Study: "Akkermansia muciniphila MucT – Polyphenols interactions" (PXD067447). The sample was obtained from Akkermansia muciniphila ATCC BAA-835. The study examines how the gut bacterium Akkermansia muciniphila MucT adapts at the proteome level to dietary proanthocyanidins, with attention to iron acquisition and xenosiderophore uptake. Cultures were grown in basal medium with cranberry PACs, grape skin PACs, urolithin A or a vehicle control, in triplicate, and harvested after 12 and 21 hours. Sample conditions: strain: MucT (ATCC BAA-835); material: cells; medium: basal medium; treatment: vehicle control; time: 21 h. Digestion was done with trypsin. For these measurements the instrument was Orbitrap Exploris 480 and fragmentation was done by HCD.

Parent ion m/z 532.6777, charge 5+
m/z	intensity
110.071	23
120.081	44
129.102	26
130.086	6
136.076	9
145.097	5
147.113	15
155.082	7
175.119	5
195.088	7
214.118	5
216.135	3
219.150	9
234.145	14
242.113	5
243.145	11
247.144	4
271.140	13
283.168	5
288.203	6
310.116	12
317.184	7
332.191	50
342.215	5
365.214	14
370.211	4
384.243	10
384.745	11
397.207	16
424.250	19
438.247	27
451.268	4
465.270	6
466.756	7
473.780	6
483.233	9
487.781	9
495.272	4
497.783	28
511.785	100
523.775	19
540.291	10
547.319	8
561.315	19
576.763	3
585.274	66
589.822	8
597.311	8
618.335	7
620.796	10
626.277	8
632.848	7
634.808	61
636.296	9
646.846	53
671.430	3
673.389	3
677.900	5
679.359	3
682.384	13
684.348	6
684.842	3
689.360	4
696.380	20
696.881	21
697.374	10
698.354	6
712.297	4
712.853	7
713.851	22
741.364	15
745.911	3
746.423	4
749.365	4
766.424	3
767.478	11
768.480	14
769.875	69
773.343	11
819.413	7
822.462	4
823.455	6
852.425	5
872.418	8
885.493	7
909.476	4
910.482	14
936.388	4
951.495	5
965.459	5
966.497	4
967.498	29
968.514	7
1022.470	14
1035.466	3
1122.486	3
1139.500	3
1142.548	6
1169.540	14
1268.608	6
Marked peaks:
y1	147.113
y2	234.145
y3	397.207
y6	712.297
y8	965.459
y8++	483.233
y9	1022.470
y10	1169.540
y10++	585.274
y11	1268.608
y11++	634.808
y12++	684.348
y13++	712.853
y14++	741.364
y15++	769.875
y16++	819.413
y20+++	689.360
b2	195.088
b3	310.116
b8++	438.247
b9++	511.785
b10++	561.315
b11++	589.822
b12++	618.335
b13++	646.846
b14++	696.380
b15++	745.911
b20+++	682.384
y1-H2O	129.102
y1-NH3	130.086
y2-H2O	216.135
y10-NH3++	576.763
internal GP	155.082
internal VGG	214.118
internal FV-CO	219.150
internal FV	247.144
internal VGGG	271.140
imm H	110.071
imm F	120.081
imm Y	136.076
b14++ 13C	696.881
Rank 1: HGDKRAPIFVGGGVVFGPRPCDYSK (confidence 0.99)
Modified residues: none | Monoisotopic mass: 2658.3489 Da | Protein match: Large ribosomal subunit protein uL4 (rplD, B2UMT9) | Location: 70-94 | Measured neutral mass: 2658.352 Da | Residues the ladder does not order: H1-G2, K4-R5, A6-I8, P18-R19, C21-D22